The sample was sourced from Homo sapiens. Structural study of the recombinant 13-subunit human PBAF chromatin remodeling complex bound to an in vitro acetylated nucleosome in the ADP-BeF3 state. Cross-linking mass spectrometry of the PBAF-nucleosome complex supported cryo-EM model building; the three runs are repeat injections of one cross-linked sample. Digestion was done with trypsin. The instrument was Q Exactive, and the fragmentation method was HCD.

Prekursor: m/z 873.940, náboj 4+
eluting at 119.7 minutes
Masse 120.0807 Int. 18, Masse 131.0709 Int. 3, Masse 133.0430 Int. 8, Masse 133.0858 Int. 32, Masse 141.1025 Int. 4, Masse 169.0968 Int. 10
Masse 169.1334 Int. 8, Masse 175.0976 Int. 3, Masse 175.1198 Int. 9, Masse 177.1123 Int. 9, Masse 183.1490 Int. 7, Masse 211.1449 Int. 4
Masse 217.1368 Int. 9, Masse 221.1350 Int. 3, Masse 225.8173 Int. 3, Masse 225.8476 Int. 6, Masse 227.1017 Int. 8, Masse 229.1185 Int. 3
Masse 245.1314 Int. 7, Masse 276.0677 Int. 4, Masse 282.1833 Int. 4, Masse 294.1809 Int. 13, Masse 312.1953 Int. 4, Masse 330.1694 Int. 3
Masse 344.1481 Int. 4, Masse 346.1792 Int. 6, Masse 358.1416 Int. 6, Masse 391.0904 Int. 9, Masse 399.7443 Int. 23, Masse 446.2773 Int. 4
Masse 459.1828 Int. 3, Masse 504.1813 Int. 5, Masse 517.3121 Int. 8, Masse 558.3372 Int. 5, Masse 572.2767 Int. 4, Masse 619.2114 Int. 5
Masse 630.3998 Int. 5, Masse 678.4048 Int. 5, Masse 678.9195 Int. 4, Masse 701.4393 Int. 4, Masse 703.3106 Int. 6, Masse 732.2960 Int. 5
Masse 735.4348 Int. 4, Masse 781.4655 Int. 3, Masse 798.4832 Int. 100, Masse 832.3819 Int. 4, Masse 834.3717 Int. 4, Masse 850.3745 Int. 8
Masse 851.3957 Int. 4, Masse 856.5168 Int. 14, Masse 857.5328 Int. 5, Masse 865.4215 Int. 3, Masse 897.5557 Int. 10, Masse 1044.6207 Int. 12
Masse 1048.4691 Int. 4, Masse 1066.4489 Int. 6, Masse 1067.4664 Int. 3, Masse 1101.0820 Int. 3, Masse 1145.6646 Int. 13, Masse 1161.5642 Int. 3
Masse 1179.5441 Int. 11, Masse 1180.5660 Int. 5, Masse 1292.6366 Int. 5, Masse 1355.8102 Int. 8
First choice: LMTPEMFSEILC[Carbamidomethyl]DDLDLNPLTFVPAIASAIR
Confidence: secure, 99%
Elemental formula: C156H250N36O48S3; Share of listed intensity explained: 74%; Bond coverage: 19 of 30; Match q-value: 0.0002; Organism: Homo sapiens; Measured neutral mass: 3491.731 Da
Peak identities:
- 175.1198: y1+
- 446.2773: y4+
- 517.3121: y5+
- 630.3998: y6+
- 701.4393: y7+
- 798.4832: y8+
- 399.7443: y8++
- 897.5557: y9+
- 1044.6207: y10+
- 1145.6646: y11+
- 1355.8102: y13+
- 678.4048: y13++
- 735.4348: y14++
- 1101.0820: y20++
- 245.1314: b2+
- 346.1792: b3+
- 572.2767: b5+
- 703.3106: b6+
- 850.3745: b7+
- 1066.4489: b9+
- 1179.5441: b10+
- 1292.6366: b11+
- 781.4655: y8-NH3+
- 832.3819: b7-H2O+
- 217.1368: a2+
- 141.1025: internal PA-CO
- 169.0968: internal PA
- 183.1490: internal PL-CO
- 211.1449: internal PL
- 227.1017: internal PE
- 229.1185: internal DL
- 276.0677: internal C[Carbamidomethyl]D
- 282.1833: internal PAI
- 294.1809: internal PLT-H2O
- 312.1953: internal PLT
- 330.1694: internal SEI
- 344.1481: internal DDL
- 358.1416: internal PEM
- 391.0904: internal C[Carbamidomethyl]DD
- 120.0807: immonium F
- 133.0430: immonium C(cam)